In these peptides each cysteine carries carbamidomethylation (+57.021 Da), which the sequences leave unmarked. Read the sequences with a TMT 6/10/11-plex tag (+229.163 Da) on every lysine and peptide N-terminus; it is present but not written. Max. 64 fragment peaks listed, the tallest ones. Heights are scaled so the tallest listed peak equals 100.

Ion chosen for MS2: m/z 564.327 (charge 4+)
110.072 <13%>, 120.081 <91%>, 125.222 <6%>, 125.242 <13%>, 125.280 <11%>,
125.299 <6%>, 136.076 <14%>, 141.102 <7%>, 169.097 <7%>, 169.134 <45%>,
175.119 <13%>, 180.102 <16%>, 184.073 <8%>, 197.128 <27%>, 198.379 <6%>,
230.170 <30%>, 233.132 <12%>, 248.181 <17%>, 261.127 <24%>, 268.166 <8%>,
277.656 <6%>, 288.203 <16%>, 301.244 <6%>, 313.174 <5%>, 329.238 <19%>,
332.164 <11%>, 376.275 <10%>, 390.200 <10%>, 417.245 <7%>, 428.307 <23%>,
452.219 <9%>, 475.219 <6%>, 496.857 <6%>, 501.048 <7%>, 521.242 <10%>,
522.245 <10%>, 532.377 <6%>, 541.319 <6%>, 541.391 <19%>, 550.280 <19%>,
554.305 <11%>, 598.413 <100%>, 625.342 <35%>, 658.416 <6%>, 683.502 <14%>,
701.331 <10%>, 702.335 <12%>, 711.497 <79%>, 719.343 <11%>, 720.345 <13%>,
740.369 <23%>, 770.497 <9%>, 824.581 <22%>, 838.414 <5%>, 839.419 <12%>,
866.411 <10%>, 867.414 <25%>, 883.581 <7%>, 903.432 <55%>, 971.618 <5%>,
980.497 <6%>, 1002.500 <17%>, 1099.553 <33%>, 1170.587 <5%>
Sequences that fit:
  VVLGLLM(+15.99)LAPVYDAHELR | 99%
PTMs: oxidation on M7 | Formula: C101[13C]4H173N24[15N]O27S | Monoisotopic mass: 2253.2758 Da | Bonds covered: 17 of 17 | Protein: Annexin (ANXA4, A0A8C5C228) | Residues: 151-168 | Species: Gadus morhua
Assignments: 598.41 [b4]; 711.50 [b5]; 903.43 [y7]; 169.13 [int(PV-CO)]; 625.34 [y5]; 1099.55 [y9]; 230.17 [tag ion]; 197.13 [int(PV)]; 261.13 [int(LM(+15.99))]; 428.31 [b2]; 740.37 [y6]; 824.58 [b6]; 550.28 [y9^2]; 329.24 [b1]; 541.39 [b3]; 1002.50 [y8]; 288.20 [y2]; 136.08 [Y immonium]; 683.50 [a5]; 110.07 [H immonium]; 175.12 [y1]; 233.13 [int(LM(+15.99)-CO)]; 554.31 [y4]; 332.16 [int(M(+15.99)LA)]; 452.22 [y7^2]; 268.17 [int(APV)]; 169.10 [int(AP)]; 417.25 [y3]; 141.10 [int(AP-CO)]; 301.24 [a1]; 475.22 [int(PVYD)]; 277.66 [y4^2]; 1170.59 [y10]; 313.17 [y5^2]; 971.62 [b7]

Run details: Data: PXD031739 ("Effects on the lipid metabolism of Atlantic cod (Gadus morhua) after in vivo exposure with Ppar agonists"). The sample was prepared from Gadus morhua. Liver lysed in urea, trypsin digested, TMT 10-plex labelled, high-pH reversed-phase fractionated into 8 fractions, 2-hour nano-LC gradient, Q Exactive HF. Sample conditions: material: liver. The protein sample was treated with trypsin for digestion. The fragments were produced by HCD.